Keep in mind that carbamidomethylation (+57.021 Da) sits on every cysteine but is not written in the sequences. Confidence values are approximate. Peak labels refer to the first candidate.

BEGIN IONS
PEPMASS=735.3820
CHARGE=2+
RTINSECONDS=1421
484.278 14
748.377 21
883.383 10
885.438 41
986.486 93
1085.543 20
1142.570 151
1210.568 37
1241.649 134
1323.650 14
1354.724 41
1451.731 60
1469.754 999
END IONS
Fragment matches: {"b5": 484.278, "y6": 748.377, "y7": 885.438, "y8": 986.486, "y9": 1085.543, "y10": 1142.570, "b11": 1210.568, "y11": 1241.649, "b12": 1323.650, "y12": 1354.724, "prec": 1469.754}
First choice: N(+0.98)LVGVTHTEEELK, confident, 98%
Chemical formula: C63H104N16O24 | Theoretical neutral mass: 1468.7409 Da | Explained intensity: 96% | Bonds covered: 9 of 12 | Neutral mass: 1468.749 Da

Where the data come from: Species of origin: Phytophthora nicotianae. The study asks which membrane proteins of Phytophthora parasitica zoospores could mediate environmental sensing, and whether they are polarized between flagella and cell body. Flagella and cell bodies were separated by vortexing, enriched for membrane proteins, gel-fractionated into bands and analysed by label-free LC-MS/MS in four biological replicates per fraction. Sample details: material: zoospore flagella membrane fraction; time: zoospore stage; medium: V8 liquid medium, then 2% water agar for 7 days, zoospores released in water; extract: membrane-enriched (Mem-PER), SDS-PAGE gel band in-gel tryptic digest. The peptides result from digestion with trypsin. The mass spectrometer was timsTOF Pro.